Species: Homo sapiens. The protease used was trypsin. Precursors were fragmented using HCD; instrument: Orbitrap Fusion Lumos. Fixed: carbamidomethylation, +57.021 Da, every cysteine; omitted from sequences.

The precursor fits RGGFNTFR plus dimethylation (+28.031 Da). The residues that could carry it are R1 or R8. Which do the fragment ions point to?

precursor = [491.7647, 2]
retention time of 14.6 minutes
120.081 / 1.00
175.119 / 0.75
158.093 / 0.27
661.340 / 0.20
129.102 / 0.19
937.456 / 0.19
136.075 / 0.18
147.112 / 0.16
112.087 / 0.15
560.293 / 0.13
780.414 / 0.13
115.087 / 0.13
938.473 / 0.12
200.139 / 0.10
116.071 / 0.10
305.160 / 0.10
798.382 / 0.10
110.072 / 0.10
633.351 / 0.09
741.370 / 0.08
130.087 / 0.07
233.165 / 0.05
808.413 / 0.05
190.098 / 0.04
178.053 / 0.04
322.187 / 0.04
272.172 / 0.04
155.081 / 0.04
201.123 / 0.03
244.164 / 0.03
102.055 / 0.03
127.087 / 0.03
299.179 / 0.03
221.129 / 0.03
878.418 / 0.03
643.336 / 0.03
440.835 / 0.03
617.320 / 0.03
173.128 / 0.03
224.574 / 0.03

Modification at R1 explains y1 at 175.119, b5 at 560.293 and b6 at 661.340; modification at R8 does not. Localized to R1: R(me2)GGFNTFR.

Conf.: strong, 90%
Peak identities:
- 112.087: R-NH3 immonium
- 120.081: F immonium
- 158.093: y1-NH3
- 175.119: y1
- 299.179: b3
- 305.160: y2-NH3
- 322.187: y2
- 560.293: b5
- 643.336: b6-H2O
- 661.340: b6
- 741.370: y6
- 780.414: a7
- 798.382: y7
- 808.413: b7